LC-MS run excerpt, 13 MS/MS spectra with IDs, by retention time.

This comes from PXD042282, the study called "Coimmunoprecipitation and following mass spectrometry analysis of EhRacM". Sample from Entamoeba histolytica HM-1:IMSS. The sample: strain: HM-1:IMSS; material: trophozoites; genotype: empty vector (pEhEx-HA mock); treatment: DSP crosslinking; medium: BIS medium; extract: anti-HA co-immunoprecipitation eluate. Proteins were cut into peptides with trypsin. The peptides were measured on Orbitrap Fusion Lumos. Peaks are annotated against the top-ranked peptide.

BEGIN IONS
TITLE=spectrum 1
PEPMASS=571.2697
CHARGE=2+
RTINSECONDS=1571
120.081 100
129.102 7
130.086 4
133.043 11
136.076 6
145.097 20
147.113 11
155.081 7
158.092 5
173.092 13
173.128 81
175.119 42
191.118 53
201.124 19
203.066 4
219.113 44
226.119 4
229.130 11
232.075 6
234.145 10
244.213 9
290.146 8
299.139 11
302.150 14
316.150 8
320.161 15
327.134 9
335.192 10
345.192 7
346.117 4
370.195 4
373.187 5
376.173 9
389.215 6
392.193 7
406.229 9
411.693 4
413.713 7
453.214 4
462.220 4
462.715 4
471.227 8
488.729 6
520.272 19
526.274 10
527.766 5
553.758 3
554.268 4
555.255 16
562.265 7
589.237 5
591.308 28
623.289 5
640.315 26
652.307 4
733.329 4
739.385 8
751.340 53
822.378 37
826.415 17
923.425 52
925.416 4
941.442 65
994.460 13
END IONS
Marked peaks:
y1 +K: 147.113
y2 +S: 234.145
y3 +T: 335.192
y4 +A: 406.229
y5 +N: 520.272
y6 +A: 591.308
y7 +C(cam): 751.340
y7++: 376.173
y8 +A: 822.378
y8++: 411.693
y9 +T: 923.425
y9++: 462.220
y10 +A: 994.460
b2 +FA: 219.113
b3 +T: 320.161
y1-H2O: 129.102
y1-NH3: 130.086
y7-H2O: 733.329
y9-H2O++: 453.214
y10-H2O++: 488.729
b3-H2O: 302.150
b4-H2O: 373.187
a2: 191.118
precursor-H2O++: 562.265
internal AT-CO: 145.097
internal AT-H2O: 155.081
internal AT: 173.092
internal AC(cam): 232.075
internal C(cam)AN: 346.117
imm. F: 120.081
imm. C(cam): 133.043
ID: FATAC(cam)ANATSK - very strong
Chemical formula: C47H76N14O17S; Share of listed intensity explained: 57%; Backbone bonds with an ion: 10 of 10

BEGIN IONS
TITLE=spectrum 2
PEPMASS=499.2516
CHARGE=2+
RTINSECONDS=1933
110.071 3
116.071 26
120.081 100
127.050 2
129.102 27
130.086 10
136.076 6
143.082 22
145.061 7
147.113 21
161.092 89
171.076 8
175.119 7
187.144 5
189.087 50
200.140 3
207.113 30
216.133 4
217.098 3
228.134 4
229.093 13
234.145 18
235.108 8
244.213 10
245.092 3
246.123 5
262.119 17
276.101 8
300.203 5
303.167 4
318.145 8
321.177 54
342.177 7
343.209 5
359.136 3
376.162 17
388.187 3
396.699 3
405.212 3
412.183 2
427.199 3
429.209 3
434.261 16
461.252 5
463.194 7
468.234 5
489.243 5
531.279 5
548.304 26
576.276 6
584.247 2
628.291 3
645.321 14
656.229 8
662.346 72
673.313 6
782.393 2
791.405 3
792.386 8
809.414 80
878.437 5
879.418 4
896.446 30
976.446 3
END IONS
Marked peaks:
y1 +K: 147.113
y2 +S: 234.145
y3 +S: 321.177
y4 +I: 434.261
y5 +N: 548.304
y6 +N: 662.346
y7 +F: 809.414
y7++: 405.212
y8 +S: 896.446
b2 +TS: 189.087
y1-H2O: 129.102
y1-NH3: 130.086
y2-H2O: 216.133
y3-H2O: 303.167
y5-NH3: 531.279
y6-NH3: 645.321
y7-H2O: 791.405
y7-NH3: 792.386
y7-NH3++: 396.699
y8-H2O: 878.437
y8-NH3: 879.418
b2-H2O: 171.076
b3-H2O: 318.145
a2: 161.092
internal NI-CO: 200.140
internal SF-CO: 207.113
internal SF-H2O: 217.098
internal NI: 228.134
internal NN: 229.093
internal SF: 235.108
internal FN: 262.119
internal NNI: 342.177
internal FNN: 376.162
internal NNIS: 429.209
internal SFNN: 463.194
internal FNNI: 489.243
imm. F: 120.081
ID: TSFNNISSK - very strong
Chemical formula: C42H68N12O16; Share of listed intensity explained: 83%; Backbone bonds with an ion: 8 of 8

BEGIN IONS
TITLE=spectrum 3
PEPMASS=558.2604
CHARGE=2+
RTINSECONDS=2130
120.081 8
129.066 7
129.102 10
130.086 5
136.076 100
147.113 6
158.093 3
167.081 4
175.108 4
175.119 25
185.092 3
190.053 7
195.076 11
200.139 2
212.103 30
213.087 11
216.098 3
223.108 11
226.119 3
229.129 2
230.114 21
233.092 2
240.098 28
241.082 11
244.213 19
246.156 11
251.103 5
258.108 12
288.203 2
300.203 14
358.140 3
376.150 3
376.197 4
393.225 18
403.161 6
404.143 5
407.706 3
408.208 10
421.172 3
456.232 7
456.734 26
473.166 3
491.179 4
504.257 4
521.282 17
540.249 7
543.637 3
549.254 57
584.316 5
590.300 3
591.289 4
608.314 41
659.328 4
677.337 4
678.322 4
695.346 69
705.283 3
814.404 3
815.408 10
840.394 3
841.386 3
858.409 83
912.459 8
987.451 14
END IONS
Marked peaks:
y1 +R: 175.119
y2 +A: 246.156
y3 +F: 393.225
y4 +Q: 521.282
y5 +S: 608.314
y6 +S: 695.346
y7 +Y: 858.409
y8 +E: 987.451
b2 +QE: 258.108
b3 +Y: 421.172
y1-NH3: 158.093
y2-NH3: 229.129
y3-NH3: 376.197
y4-NH3: 504.257
y5-H2O: 590.300
y5-NH3: 591.289
y6-H2O: 677.337
y6-NH3: 678.322
y7-H2O: 840.394
y7-NH3: 841.386
b2-H2O: 240.098
b2-NH3: 241.082
b3-H2O: 403.161
b3-NH3: 404.143
b4-NH3: 491.179
b6-H2O: 705.283
a2: 230.114
precursor-H2O++: 549.254
internal SQ: 216.098
internal YS-CO: 223.108
internal YS-H2O: 233.092
internal YS: 251.103
imm. F: 120.081
imm. Y: 136.076
ID: QEYSSQFAR - very strong
Chemical formula: C48H70N14O17; Share of listed intensity explained: 72%; Backbone bonds with an ion: 8 of 8

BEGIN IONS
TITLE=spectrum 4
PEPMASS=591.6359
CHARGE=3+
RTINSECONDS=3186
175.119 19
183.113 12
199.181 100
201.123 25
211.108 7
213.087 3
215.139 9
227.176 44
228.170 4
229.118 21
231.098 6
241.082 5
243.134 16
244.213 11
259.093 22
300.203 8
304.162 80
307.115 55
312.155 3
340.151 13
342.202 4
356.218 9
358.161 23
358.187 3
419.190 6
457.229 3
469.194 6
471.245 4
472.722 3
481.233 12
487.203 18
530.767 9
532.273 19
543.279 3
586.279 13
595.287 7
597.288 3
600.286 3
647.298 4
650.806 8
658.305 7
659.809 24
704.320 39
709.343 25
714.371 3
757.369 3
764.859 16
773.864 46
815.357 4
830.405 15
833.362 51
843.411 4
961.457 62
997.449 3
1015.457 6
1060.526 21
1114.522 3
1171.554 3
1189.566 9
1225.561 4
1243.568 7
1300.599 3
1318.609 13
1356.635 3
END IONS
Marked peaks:
y1 +R: 175.119
y2 +E: 304.162
y3 +D: 419.190
y4 +I: 532.273
y5 +D: 647.298
y6 +G: 704.320
y7 +E: 833.362
y8 +K: 961.457
y8++: 481.233
y9 +V: 1060.526
y9++: 530.767
y10 +E: 1189.566
y10++: 595.287
y11 +E: 1318.609
y11++: 659.809
y12++ +V: 709.343
y13++ +E: 773.864
y14++ +L: 830.405
b2 +LL: 227.176
b3 +E: 356.218
y7-H2O: 815.357
y8-NH3++: 472.722
y10-H2O: 1171.554
y10-H2O++: 586.279
y11-H2O: 1300.599
y11-H2O++: 650.806
y13-H2O++: 764.859
a2: 199.181
internal EV-CO: 201.123
internal EV-H2O: 211.108
internal LE-CO: 215.139
internal VK: 228.170
internal EV: 229.118
internal EE-CO: 231.098
internal EE-H2O: 241.082
internal LE: 243.134
internal EE: 259.093
internal EVE-H2O: 340.151
internal LEV: 342.202
internal EVE: 358.161
internal VEEV: 457.229
internal LEVE: 471.245
internal EVEE: 487.203
ID: LLEVEEVKEGDIDER - very strong
Chemical formula: C75H125N19O30; Share of listed intensity explained: 85%; Backbone bonds with an ion: 14 of 14

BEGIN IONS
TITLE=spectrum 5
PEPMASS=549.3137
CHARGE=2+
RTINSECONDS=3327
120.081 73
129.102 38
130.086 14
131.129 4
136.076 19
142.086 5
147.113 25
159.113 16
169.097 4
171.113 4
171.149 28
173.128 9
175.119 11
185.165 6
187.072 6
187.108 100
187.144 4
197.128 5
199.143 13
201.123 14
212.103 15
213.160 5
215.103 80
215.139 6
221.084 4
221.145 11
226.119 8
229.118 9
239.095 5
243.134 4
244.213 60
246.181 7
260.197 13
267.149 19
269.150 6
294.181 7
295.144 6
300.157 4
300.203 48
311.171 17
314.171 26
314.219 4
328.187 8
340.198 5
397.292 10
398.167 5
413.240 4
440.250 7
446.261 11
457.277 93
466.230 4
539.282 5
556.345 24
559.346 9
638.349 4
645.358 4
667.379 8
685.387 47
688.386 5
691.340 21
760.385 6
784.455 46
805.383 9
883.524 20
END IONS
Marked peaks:
y1 +K: 147.113
y2 +V: 246.181
y4 +PN: 457.277
y5 +V: 556.345
y6 +E: 685.387
y7 +V: 784.455
y8 +V: 883.524
b2 +DV: 215.103
b3 +V: 314.171
b4 +V: 413.240
y1-H2O: 129.102
y1-NH3: 130.086
y4-NH3: 440.250
y6-H2O: 667.379
a2: 187.108
internal VV-CO: 171.149
internal VP: 197.128
internal VV: 199.143
internal VE-CO: 201.123
internal PN: 212.103
internal VE: 229.118
internal VPN: 311.171
internal VVE: 328.187
ID: DVVVEVPNVK - very strong
Chemical formula: C49H84N12O16; Share of listed intensity explained: 58%; Backbone bonds with an ion: 7 of 9

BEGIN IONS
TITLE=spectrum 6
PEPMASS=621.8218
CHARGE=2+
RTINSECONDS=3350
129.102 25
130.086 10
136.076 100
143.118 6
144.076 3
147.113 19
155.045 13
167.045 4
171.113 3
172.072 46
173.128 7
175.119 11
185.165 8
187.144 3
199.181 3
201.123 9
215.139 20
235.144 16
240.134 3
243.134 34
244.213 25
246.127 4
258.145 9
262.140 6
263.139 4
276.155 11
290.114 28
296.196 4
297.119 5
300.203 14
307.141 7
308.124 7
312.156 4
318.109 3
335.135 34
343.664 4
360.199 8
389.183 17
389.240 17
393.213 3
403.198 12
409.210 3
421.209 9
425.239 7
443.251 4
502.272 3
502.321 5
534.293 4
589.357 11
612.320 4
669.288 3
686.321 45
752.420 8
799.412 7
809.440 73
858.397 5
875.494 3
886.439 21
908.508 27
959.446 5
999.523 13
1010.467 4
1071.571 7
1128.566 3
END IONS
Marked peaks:
y1 +K: 147.113
y2 +E: 276.155
y3 +I: 389.240
y4 +I: 502.321
y5 +S: 589.357
y6 +Y: 752.420
y7 +G: 809.440
y8 +V: 908.508
y9 +Y: 1071.571
b2 +GN: 172.072
b3 +Y: 335.135
y1-H2O: 129.102
y1-NH3: 130.086
y2-H2O: 258.145
b2-NH3: 155.045
b3-NH3: 318.109
a2: 144.076
a3: 307.141
internal SI-CO: 173.128
internal SI: 201.123
internal IE-CO: 215.139
internal YV-CO: 235.144
internal IE: 243.134
internal YV: 263.139
internal GYS-H2O: 290.114
internal GYS: 308.124
internal GYSI: 421.209
internal SIIE: 443.251
imm. Y: 136.076
ID: GNYVGYSIIEK - very strong
Chemical formula: C57H87N13O18; Share of listed intensity explained: 67%; Backbone bonds with an ion: 9 of 10

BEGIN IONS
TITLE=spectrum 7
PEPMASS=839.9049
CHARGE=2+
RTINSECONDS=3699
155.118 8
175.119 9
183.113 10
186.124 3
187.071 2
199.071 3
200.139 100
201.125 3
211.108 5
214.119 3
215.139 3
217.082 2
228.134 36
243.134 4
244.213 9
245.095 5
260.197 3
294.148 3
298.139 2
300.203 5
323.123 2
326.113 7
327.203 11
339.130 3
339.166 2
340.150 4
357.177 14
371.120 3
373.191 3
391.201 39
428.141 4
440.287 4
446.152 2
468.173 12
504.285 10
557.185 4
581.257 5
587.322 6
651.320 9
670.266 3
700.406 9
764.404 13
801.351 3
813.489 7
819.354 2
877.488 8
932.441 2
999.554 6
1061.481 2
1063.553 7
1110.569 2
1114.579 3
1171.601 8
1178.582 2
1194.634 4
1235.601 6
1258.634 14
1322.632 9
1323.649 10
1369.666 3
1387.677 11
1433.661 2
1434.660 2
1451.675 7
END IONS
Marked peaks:
y2 +M(ox)K: 294.148
y3 +P: 391.201
y4 +L: 504.285
y5 +M(ox): 651.320
y6 +L: 764.404
y7 +I: 877.488
y9 +GE: 1063.553
y10 +D: 1178.582
y11 +G: 1235.601
y12 +S: 1322.632
y13 +E: 1451.675
b2 +NI: 228.134
b3 +E: 357.177
y3-CH4SO: 327.203
y3-H2O: 373.191
y4-CH4SO: 440.287
y5-CH4SO: 587.322
y6-CH4SO: 700.406
y7-CH4SO: 813.489
y9-CH4SO: 999.554
y10-CH4SO: 1114.579
y11-CH4SO: 1171.601
y12-CH4SO: 1258.634
y13-CH4SO: 1387.677
y13-H2O: 1433.661
y13-NH3: 1434.660
b2-NH3: 211.108
b3-H2O: 339.166
b3-NH3: 340.150
a2: 200.139
internal GE: 187.071
internal ES-H2O: 199.071
internal IE-CO: 215.139
internal ES: 217.082
internal IE: 243.134
internal PM(ox): 245.095
ID: NIESGDGEILM(ox)LPM(ox)K - very strong
Chemical formula: C70H119N17O26S2; Share of listed intensity explained: 74%; Backbone bonds with an ion: 11 of 14

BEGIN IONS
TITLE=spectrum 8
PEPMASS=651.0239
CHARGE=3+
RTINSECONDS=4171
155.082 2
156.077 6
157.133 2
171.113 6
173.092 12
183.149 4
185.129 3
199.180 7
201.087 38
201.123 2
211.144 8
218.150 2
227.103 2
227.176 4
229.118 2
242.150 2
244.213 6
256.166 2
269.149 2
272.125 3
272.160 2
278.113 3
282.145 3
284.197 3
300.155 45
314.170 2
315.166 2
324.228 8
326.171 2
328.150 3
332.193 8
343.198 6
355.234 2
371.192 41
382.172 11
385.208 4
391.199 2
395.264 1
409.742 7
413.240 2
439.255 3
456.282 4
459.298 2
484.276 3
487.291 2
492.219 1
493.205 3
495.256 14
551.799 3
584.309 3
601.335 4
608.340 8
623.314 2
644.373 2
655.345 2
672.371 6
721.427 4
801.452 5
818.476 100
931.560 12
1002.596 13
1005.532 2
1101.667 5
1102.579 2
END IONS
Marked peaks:
y1 +H: 156.077
y3 +PE: 382.172
y5 +LQ: 623.314
b2 +IL: 227.176
b11++: 608.340
b13++ +LL: 721.427
y4-H2O: 492.219
y4-NH3: 493.205
a2: 199.180
ID: ILVEKDPSLGYLLQPEH - strong
Chemical formula: C90H143N21O27; Share of listed intensity explained: 10%; Backbone bonds with an ion: 6 of 16
Probably mixed in: AEVAIPLIYNAK, 2+, precursor 651.38. Ions: b2 201.087, y2 218.150, b3 300.155, y3 332.193, b4 371.192, b5 484.276, y4 495.256, y7 818.476, y8 931.560, y9 1002.596, y10 1101.667

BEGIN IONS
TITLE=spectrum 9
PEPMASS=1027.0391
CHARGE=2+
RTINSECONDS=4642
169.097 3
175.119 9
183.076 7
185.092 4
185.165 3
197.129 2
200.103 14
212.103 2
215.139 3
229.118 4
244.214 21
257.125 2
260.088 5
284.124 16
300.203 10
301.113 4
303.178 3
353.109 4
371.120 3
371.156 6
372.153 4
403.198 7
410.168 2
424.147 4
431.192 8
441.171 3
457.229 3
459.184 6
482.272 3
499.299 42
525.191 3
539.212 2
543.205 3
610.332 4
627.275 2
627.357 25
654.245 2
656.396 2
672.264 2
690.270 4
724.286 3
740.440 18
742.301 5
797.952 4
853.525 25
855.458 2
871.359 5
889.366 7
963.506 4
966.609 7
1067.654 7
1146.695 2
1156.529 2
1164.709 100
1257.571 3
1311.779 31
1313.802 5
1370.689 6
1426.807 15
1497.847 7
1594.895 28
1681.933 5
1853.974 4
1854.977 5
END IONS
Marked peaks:
y1 +R: 175.119
y2 +Q: 303.178
y4 +PV: 499.299
y5 +Q: 627.357
y6 +I: 740.440
y7 +L: 853.525
y8 +L: 966.609
y9 +T: 1067.654
y10 +P: 1164.709
y11 +F: 1311.779
y11++: 656.396
y12 +D: 1426.807
y13 +A: 1497.847
y14 +P: 1594.895
y14++: 797.952
y15 +S: 1681.933
y17 +GD: 1853.974
b2 +AQ: 200.103
b3 +G: 257.125
b4 +D: 372.153
b5 +S: 459.184
b7 +PA: 627.275
b8 +D: 742.301
b9 +F: 889.366
y4-NH3: 482.272
y5-NH3: 610.332
y10-H2O: 1146.695
b2-NH3: 183.076
b5-H2O: 441.171
b6-NH3: 539.212
b8-H2O: 724.286
b9-H2O: 871.359
a5: 431.192
internal PA: 169.097
internal SP: 185.092
internal PV: 197.129
internal TL: 215.139
internal GDS: 260.088
internal PAD: 284.124
internal QGD: 301.113
internal DSPA: 371.156
y17 isotope: 1854.977
ID: AQGDSPADFPTLLIQPVQR - very strong
Chemical formula: C91H145N25O29; Share of listed intensity explained: 82%; Backbone bonds with an ion: 16 of 18

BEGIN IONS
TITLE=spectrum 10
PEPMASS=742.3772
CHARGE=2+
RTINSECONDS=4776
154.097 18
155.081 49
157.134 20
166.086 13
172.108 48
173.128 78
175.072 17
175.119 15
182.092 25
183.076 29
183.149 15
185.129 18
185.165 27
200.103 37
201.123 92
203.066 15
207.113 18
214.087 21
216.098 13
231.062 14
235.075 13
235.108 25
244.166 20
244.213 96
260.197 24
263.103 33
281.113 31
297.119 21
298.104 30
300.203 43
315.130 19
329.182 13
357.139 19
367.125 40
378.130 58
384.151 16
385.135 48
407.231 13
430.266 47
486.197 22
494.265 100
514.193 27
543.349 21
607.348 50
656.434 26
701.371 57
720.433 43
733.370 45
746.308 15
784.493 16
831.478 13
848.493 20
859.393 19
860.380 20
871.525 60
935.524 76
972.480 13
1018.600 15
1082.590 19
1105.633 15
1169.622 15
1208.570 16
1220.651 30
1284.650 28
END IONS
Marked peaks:
y2 +LK: 260.197
y3 +M(ox): 407.231
y4 +S: 494.265
y5 +I: 607.348
y6 +L: 720.433
y7 +Q: 848.493
y8 +S: 935.524
y9 +F: 1082.590
y10 +S: 1169.622
y11 +D: 1284.650
b2 +QA: 200.103
b3 +D: 315.130
y4-CH4SO: 430.266
y5-CH4SO: 543.349
y6-CH4SO: 656.434
y7-CH4SO: 784.493
y8-CH4SO: 871.525
y11-CH4SO: 1220.651
b2-H2O: 182.092
b2-NH3: 183.076
b3-H2O: 297.119
b3-NH3: 298.104
b4-H2O: 384.151
b4-NH3: 385.135
b7-H2O: 746.308
b8-H2O: 859.393
b8-NH3: 860.380
b9-H2O: 972.480
a2: 172.108
precursor-H2O++: 733.370
internal SQL: 329.182
ID: QADSFSQLISM(ox)LK - very strong
Chemical formula: C64H106N16O22S; Share of listed intensity explained: 50%; Backbone bonds with an ion: 10 of 12

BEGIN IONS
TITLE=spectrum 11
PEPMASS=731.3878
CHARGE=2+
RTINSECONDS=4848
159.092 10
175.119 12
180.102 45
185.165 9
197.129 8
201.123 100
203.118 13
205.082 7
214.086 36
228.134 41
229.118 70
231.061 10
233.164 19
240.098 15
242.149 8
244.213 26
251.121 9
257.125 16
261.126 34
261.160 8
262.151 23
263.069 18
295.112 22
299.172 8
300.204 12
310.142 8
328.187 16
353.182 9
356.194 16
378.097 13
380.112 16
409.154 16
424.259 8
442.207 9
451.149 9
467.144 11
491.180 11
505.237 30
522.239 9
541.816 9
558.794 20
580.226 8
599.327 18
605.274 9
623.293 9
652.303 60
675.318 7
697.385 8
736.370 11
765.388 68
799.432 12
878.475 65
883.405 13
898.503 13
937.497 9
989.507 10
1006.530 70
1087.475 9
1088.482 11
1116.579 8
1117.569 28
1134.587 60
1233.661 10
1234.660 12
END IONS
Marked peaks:
y1 +R: 175.119
y2 +S: 262.151
y4 +NE: 505.237
y5 +F: 652.303
y6 +L: 765.388
y7 +L: 878.475
y8 +Q: 1006.530
y9 +Q: 1134.587
y10 +V: 1233.661
b2 +DI: 229.118
b3 +V: 328.187
b6 +QQL: 697.385
y8-NH3: 989.507
y9-H2O: 1116.579
y9-NH3: 1117.569
y9-H2O++: 558.794
a2: 201.123
internal VQ: 228.134
internal LF-CO: 233.164
internal QL: 242.149
internal QQ: 257.125
internal LF: 261.160
internal VQQ: 356.194
y10 isotope: 1234.660
ID: DIVQQLLFNESR - very strong
Chemical formula: C64H104N18O21; Share of listed intensity explained: 59%; Backbone bonds with an ion: 9 of 11

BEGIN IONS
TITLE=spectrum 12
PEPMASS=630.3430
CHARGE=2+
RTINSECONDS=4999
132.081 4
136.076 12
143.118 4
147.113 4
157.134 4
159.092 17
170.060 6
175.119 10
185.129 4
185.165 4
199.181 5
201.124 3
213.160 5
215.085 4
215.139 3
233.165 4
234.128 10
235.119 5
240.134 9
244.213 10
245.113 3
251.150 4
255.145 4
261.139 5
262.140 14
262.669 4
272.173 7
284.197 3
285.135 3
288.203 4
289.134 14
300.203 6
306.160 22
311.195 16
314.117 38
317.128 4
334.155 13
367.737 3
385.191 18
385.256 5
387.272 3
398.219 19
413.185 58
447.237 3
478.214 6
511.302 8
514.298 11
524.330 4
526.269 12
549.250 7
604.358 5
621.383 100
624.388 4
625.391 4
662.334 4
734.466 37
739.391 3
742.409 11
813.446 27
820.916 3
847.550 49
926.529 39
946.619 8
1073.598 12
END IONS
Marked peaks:
y1 +R: 175.119
y2 +P: 272.173
y3 +I: 385.256
y4 +E: 514.298
y6 +LD: 742.409
y7 +A: 813.446
y8 +L: 926.529
y9 +F: 1073.598
b2 +WF: 334.155
b3 +L: 447.237
y2-NH3: 255.145
y7-H2O++: 398.219
a2: 306.160
imm. W: 159.092
ID: WFLALDEIPR - very strong
Chemical formula: C61H90N14O15; Share of listed intensity explained: 27%; Backbone bonds with an ion: 8 of 9
Probably mixed in: LFHLLSQQEIEHYLVLASEKD, 4+, precursor 628.83. Ions: y2 262.140, y4 478.214, b4 511.302, y5 549.250, b5 624.388, y6 662.334

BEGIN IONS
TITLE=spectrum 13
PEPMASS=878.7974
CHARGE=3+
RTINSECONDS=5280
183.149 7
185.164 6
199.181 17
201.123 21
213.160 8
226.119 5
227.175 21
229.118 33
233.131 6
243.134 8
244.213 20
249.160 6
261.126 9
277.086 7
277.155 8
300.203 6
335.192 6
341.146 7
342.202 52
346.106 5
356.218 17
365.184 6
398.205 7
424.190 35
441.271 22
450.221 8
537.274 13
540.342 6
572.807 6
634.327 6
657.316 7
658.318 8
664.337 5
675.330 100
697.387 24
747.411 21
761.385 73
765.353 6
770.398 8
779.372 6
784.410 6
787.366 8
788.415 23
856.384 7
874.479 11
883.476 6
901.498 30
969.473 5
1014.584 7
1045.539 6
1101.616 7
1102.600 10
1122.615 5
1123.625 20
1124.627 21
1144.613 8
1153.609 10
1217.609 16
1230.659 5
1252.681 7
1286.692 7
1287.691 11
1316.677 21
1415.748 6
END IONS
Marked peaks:
y3 +TSK: 335.192
y4 +D: 450.221
y6 +PQ: 675.330
y7 +I: 788.415
y8 +I: 901.498
y9 +I: 1014.584
y10 +S: 1101.616
y11 +E: 1230.659
b2 +YL: 277.155
b3 +M(ox): 424.190
b4 +L: 537.274
b5 +P: 634.327
b6 +I: 747.411
b9 +PSN: 1045.539
b10 +V: 1144.613
y6-H2O: 657.316
y7-H2O: 770.398
a2: 249.160
internal PQD: 341.146
internal PSNV: 398.205
ID: YLM(ox)LPIPSNVLM(ox)ESIIIPQDTSK - very strong
Chemical formula: C118H196N26O37S2; Share of listed intensity explained: 35%; Backbone bonds with an ion: 15 of 22